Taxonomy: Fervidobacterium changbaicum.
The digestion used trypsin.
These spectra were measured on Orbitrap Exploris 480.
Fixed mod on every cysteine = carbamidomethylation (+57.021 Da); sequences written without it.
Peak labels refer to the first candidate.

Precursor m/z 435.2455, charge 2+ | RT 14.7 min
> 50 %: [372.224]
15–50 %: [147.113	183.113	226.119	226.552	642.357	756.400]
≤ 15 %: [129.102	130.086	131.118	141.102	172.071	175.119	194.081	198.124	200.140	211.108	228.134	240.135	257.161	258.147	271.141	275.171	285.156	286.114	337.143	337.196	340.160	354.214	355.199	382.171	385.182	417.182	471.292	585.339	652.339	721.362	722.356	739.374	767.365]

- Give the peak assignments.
  129.102 = y1-18 | 130.086 = y1-17 | 147.113 = y1 | 172.071 = internal-NG | 198.124 = internal-PQ-28 | 200.140 = a2 | 211.108 = b2-17 | 226.119 = internal-PQ | 228.134 = b2 | 257.161 = a3 | 258.147 = y2-17 | 271.141 = internal-GNV | 275.171 = y2 | 285.156 = b3 | 286.114 = internal-NGN | 354.214 = y3-18 | 355.199 = y3-17 | 372.224 = y3 | 382.171 = b4-17 | 385.182 = internal-NGNV | 471.292 = y4 | 585.339 = y5 | 642.357 = y6 | 739.374 = y7-17 | 756.400 = y7

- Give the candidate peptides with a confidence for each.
  LNGNVPQK
P(correct): 0.99
Also possible: -

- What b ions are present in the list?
  b2 and b3.

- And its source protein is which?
  Uncharacterized protein (CBS1_04960, A0ABX5QRW9), residues 339 to 346.

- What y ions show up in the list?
  y1, y2, y3, y4, y5, y6 and y7.

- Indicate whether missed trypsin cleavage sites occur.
  No missed cleavages.